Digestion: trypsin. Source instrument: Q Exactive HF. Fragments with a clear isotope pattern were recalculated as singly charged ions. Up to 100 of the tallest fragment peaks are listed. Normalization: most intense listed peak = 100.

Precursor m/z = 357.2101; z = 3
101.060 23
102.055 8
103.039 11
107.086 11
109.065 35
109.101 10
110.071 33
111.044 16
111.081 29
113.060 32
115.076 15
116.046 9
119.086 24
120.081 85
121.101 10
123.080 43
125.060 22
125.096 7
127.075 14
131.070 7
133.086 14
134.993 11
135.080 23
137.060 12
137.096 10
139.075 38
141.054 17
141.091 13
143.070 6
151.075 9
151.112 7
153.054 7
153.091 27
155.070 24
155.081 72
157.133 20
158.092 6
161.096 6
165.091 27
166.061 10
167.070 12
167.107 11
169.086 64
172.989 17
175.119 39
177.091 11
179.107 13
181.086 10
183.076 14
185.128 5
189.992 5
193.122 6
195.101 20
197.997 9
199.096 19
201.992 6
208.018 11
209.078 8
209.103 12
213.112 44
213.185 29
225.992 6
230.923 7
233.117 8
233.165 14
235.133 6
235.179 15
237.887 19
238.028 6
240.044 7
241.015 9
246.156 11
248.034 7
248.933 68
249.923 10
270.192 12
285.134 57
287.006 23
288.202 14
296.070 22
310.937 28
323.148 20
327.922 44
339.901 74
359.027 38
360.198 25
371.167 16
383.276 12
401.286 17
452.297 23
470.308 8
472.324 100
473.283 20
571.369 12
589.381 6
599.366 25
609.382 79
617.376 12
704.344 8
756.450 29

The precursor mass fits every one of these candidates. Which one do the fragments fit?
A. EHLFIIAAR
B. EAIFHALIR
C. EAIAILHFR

Answer: B

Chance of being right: 99%
Assignments: 102.055 is a1, 110.071 is H immonium, 120.081 is F immonium, 158.092 is y1-NH3, 175.119 is y1, 183.076 is b2-H2O, 270.192 is y2-H2O, 288.202 is y2, 383.276 is y3-H2O, 401.286 is y3, 472.324 is y4, 609.382 is y5, 756.450 is y6